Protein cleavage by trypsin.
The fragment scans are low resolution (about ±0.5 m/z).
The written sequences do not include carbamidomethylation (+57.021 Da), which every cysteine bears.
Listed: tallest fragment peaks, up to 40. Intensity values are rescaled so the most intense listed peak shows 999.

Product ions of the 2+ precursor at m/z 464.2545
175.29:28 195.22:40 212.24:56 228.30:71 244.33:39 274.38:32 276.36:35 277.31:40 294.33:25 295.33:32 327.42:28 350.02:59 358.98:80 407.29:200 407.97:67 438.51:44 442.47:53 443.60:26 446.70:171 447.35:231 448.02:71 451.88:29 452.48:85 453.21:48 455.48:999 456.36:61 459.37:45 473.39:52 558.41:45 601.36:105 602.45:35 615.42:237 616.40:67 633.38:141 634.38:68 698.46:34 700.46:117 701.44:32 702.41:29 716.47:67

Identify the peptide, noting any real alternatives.
NPTGVNAVR 99%

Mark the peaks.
{"y1": 175.29, "b2-NH3": 195.22, "b2": 212.24, "y2": 274.38, "y8++": 407.29, "p-H2O++": 455.48, "y4": 459.37, "y5": 558.41, "y6": 615.42, "y6 iso1": 616.40, "y7-H2O": 698.46, "y7": 716.47}

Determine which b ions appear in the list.
b2.